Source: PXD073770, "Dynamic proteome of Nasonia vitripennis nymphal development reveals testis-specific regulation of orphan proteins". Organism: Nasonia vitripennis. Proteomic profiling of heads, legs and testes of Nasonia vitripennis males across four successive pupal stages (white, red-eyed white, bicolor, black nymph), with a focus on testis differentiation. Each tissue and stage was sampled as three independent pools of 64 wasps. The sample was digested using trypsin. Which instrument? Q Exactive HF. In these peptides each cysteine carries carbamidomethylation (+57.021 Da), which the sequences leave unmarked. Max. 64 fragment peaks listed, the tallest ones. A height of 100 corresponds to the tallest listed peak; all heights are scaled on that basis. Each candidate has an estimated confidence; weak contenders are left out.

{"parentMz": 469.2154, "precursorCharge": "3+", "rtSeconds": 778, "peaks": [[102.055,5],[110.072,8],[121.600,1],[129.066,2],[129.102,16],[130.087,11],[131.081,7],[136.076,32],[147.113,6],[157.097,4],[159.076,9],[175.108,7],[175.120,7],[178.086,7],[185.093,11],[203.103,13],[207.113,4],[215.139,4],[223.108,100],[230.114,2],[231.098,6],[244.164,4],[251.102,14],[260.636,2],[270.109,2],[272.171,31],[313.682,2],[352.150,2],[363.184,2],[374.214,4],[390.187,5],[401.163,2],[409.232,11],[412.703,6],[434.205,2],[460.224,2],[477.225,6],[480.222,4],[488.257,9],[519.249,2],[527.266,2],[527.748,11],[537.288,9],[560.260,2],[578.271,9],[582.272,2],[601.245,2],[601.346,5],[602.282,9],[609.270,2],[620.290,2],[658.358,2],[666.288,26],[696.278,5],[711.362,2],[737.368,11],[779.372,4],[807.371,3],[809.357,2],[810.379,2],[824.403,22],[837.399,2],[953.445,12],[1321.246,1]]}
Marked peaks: 102.055 is imm(E); 110.072 is imm(H); 136.076 is imm(Y); 175.108 is internal-TT-CO; 175.120 is y1; 185.093 is internal-TT-H2O; 203.103 is internal-TT; 223.108 is a2; 231.098 is internal-TE; 251.102 is b2; 260.636 is y4-NH3(2+); 272.171 is y2; 352.150 is b3; 409.232 is y3; 412.703 is y7(2+); 477.225 is y8(2+); 527.748 is y9(2+); 537.288 is y4; 578.271 is y10(2+); 737.368 is y6; 807.371 is y7-NH3; 824.403 is y7; 953.445 is y8
First choice: SYTTESAEQHPR
Probability correct: 99%
PTMs: none
Chemical formula: C58H88N18O23
Calculated monoisotopic mass: 1404.6270 Da
Cleavages seen: 9 of 11
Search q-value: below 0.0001
From protein: Presequence protease, mitochondrial (100120144, A0A7M7G4T9)
Protein positions: 535-546
Looks chimeric with: SAIGEGM[Oxidation]TR, charge 2, m/z 469.22; its peaks: 159.076 is b2; 480.222 is y4; 609.270 is y5; 666.288 is y6; 779.372 is y7